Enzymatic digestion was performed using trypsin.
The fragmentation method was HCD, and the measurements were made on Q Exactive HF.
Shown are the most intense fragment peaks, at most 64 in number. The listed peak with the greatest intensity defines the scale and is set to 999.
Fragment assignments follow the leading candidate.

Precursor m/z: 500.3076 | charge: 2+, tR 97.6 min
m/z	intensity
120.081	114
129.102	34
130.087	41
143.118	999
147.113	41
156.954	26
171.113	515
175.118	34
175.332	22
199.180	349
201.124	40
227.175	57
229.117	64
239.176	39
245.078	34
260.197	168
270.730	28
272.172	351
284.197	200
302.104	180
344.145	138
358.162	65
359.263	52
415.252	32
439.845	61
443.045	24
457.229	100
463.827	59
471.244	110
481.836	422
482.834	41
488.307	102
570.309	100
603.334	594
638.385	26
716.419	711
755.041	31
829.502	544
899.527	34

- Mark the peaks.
  147.113 -> y1, 260.197 -> y2, 359.263 -> y3, 488.307 -> y4, 603.334 -> y5, 716.419 -> y6, 829.502 -> y7, 415.252 -> y7 2+, 171.113 -> b2, 284.197 -> b3, 129.102 -> y1-H2O, 130.087 -> y1-NH3, 143.118 -> a2, 199.180 -> internal LL-CO, 201.124 -> internal ID-CO, 227.175 -> internal LL, 229.117 -> internal ID, 245.078 -> internal DE, 344.145 -> internal DEV, 358.162 -> internal IDE, 457.229 -> internal IDEV, 471.244 -> internal LIDE

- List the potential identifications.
  GLLIDEVLK - 99%

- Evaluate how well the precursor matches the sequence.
  The computed m/z is 500.3079; the error is therefore -0.5 ppm.

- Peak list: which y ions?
  y1, y2, y3, y4, y5, y6 and y7.

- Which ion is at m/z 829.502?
  That's y7 at m/z 829.502, in other words the last 7 residues (LIDEVLK), charge 1+.